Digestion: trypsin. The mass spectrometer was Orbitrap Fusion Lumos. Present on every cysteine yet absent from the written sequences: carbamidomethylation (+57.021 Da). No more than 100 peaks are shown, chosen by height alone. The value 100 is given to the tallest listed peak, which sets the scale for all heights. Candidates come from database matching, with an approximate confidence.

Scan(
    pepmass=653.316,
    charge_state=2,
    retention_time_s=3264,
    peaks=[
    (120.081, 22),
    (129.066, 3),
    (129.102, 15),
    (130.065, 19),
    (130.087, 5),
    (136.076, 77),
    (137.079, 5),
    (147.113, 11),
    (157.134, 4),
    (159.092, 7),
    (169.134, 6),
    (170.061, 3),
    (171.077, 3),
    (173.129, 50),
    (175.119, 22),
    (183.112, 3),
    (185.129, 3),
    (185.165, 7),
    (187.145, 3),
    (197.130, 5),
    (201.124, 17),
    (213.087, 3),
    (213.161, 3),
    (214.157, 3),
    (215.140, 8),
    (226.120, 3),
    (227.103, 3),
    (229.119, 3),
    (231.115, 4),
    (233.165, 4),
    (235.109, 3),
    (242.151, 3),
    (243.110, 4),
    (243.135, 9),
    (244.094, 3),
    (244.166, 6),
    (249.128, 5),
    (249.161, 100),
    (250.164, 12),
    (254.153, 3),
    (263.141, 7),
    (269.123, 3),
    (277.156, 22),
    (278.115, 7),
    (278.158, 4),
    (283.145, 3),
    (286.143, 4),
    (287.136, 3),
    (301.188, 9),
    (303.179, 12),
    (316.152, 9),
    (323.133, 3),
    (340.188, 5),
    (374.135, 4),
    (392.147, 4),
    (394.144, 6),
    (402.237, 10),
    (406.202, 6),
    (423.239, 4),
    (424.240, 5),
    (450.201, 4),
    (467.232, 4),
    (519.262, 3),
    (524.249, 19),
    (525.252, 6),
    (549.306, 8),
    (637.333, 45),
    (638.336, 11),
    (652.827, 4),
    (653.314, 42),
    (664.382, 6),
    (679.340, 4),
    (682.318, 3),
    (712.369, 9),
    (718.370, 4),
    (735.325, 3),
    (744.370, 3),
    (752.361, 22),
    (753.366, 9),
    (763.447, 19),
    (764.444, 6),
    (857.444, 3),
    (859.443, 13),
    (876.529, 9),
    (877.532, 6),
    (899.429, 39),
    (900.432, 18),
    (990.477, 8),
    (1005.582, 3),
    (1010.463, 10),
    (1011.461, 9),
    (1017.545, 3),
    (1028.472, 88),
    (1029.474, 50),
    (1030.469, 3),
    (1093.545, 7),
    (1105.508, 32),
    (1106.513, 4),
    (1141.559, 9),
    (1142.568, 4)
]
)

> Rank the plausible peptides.
TVDMFYFTGPK
Confidence in the match: 99%

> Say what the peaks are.
immonium F: 120.081
y1-H2O: 129.102
y1-NH3: 130.087
immonium Y: 136.076
immonium Y 13C: 137.079
y1: 147.113
a2: 173.129
b2-H2O: 183.112
b2: 201.124
y2: 244.166
y3: 301.188
b3: 316.152
int. DMF: 394.144
y4: 402.237
y5: 549.306
precursor²⁺: 653.314
y6: 712.369
y7: 859.443
y8: 990.477
y9: 1105.508
y9 13C: 1106.513

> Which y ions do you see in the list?
y1, y2, y3, y4, y5, y6, y7, y8 and y9.